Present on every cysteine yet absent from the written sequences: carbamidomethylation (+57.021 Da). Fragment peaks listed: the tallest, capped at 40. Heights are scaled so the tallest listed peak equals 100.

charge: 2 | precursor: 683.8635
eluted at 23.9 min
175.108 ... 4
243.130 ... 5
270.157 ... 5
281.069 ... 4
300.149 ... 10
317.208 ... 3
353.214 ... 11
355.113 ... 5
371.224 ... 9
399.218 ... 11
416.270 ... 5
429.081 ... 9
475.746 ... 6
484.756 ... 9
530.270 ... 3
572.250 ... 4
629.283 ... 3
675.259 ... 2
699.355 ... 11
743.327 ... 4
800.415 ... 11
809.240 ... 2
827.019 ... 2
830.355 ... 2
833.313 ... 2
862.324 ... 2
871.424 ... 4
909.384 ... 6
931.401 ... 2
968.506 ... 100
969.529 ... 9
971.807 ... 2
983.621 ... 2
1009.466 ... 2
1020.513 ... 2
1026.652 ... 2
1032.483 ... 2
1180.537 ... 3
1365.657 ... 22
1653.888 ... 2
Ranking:
  ELGVPATPADVAAR, 0.90
Modified residues: none
Formula: C59H99N17O20
Calculated mass: 1365.7252 Da
Error: -9.3 ppm
Share of listed intensity explained: 57%
Backbone bonds with an ion: 5 of 13
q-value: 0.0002
Neutral mass: 1365.712 Da
Annotation: 968.506 y10, 699.355 y7, 800.415 y8, 399.218 b4, 300.149 b3, 371.224 a4, 484.756 y10 2+, 475.746 y10-H2O 2+, 243.130 b2

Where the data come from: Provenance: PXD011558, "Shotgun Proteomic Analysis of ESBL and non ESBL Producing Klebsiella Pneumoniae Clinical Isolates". Sample source (organism): Klebsiella pneumoniae subsp. pneumoniae KP5-1. Enzymatic digestion was performed using trypsin. Analysis was carried out on TripleTOF 5600.